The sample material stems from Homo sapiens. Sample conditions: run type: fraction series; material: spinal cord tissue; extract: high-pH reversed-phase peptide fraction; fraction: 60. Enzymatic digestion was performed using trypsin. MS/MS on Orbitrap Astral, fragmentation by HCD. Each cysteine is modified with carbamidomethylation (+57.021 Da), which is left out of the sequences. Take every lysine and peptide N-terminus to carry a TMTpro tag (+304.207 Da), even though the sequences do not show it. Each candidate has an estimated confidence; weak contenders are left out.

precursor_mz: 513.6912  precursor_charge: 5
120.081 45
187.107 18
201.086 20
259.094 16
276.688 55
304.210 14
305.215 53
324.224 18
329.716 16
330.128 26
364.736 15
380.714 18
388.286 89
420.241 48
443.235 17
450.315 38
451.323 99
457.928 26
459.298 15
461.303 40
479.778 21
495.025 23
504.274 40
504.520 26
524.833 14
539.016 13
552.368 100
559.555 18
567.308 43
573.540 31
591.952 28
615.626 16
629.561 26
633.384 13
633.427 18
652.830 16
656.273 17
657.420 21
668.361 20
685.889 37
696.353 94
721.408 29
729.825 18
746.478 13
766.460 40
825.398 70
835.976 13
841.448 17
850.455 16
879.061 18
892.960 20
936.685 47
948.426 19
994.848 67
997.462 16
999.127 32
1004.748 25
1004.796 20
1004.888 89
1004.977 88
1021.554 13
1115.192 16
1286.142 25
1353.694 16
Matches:
  DFEELKAEEVDVTK [confident, 99%]
Modified residues: only the fixed ones
Elemental formula: C96[13C]21H189N19[15N]6O37
Theoretical neutral mass: 2563.4203 Da
Precursor mass error: -0.3 ppm
Share of listed intensity explained: 40%
Bond coverage: 10 of 13
From protein: Microtubule-associated protein 1B (MAP1B, P46821)
Residues: 839-852
Matched peaks: 120.081 is immonium F, 276.688 is y2++, 305.215 is whole tag, 330.128 is AEE internal, 420.241 is b1, 451.323 is y1, 552.368 is y2, 567.308 is b2, 633.427 is y3-H2O, 668.361 is a3, 685.889 is b6++, 696.353 is b3, 721.408 is b7++, 746.478 is ELKA internal, 766.460 is y4, 825.398 is b4, 841.448 is b9-H2O++, 850.455 is b9++